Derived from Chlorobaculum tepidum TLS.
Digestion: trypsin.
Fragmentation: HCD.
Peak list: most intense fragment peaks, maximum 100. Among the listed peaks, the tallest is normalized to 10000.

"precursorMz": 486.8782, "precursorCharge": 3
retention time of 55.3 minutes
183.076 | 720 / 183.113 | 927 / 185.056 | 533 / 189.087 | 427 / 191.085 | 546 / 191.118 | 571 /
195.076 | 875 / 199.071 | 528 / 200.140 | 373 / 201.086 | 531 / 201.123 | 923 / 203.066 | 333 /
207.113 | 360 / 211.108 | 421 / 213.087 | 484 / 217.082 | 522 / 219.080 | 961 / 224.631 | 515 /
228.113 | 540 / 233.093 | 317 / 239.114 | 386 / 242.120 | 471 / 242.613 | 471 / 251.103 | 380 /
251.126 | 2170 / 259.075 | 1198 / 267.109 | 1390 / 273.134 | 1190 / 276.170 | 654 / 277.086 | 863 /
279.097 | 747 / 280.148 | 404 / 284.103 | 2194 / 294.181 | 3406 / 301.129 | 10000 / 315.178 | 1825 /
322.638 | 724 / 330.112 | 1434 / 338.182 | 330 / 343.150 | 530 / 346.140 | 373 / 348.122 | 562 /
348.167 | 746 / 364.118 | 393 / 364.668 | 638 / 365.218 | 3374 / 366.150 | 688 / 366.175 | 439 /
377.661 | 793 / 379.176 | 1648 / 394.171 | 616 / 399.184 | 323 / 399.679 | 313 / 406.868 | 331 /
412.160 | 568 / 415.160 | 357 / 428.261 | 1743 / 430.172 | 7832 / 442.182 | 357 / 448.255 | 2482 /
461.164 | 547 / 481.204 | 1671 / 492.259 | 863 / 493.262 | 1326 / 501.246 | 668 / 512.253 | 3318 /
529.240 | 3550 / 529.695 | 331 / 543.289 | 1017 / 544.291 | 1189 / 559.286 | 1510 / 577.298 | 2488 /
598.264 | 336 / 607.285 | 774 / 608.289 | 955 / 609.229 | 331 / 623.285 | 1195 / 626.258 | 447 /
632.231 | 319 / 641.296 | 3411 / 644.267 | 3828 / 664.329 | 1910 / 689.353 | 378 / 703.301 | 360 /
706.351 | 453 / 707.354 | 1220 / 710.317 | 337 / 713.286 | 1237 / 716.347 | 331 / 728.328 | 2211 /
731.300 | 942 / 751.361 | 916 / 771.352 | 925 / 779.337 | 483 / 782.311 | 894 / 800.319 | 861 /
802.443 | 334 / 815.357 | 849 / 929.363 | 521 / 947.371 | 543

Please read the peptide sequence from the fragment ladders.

The precursor, m/z 486.8782 with charge state 3+, has neutral mass 1457.613 Da.

Take water plus a proton (19.018) as the start and read the y series from the C-terminus:
y2 294.181: +275.163 = a gap that may be F + K (this step gives no order)
y3 365.218: +71.037 = A
y4 512.253: +147.035 = M(+15.99)
y5 641.296: +129.043 = E
y6 728.328: +87.032 = S
y7 815.357: +87.029 = S
Gap between the last y ion and the whole peptide (MH+): 643.26 = a gap, left open

b series, N-terminal end first, starting from the mass of a proton (1.007):
b2 301.129: +300.122 = a gap that may be H + Y, or N + W (this step gives no order)
b3 430.172: +129.043 = E
b4 529.240: +99.068 = V
b5 644.267: +115.027 = D
b6 731.300: +87.033 = S
b8 947.371: +216.071 = a gap that may be D + T, or E + S (this step gives no order)

Combined: [300.122 Da]EVDSSEM(+15.99)A[275.163 Da]. These steps give only the mass of each gap.

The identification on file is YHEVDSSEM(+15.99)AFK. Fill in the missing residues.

YH weighs 300.122, for the gap of 300.122.
FK weighs 275.163, for the gap of 275.163.
Peptide mass: 1457.613 Da (calculated).

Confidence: 0.99
What each peak is: 183.113: y3^2; 185.056: internal DS-18; 189.087: internal SE-28; 191.085: internal M(+15.99)A-28; 199.071: internal SE-18; 203.066: internal DS; 217.082: internal SE; 219.080: internal M(+15.99)A; 239.114: internal HE-28; 259.075: internal EM(+15.99)-18; 267.109: internal HE; 273.134: a2; 276.170: y2-18; 277.086: internal EM(+15.99); 294.181: y2; 301.129: b2; 322.638: b5^2; 330.112: internal EM(+15.99)A-18; 348.122: internal EM(+15.99)A; 348.167: internal HEV-18; 364.118: internal SEM(+15.99); 364.668: y6^2; 365.218: y3; 366.150: b6^2; 366.175: internal HEV; 412.160: b3-18; 430.172: b3; 448.255: y4-64; 481.204: p-17^3; 501.246: a4; 512.253: y4; 529.240: b4; 577.298: y5-64; 623.285: y5-18; 626.258: b5-18; 641.296: y5; 644.267: b5; 664.329: y6-64; 703.301: a6; 710.317: y6-18; 713.286: b6-18; 728.328: y6; 731.300: b6; 751.361: y7-64; 800.319: b7-18; 815.357: y7; 929.363: b8-18; 947.371: b8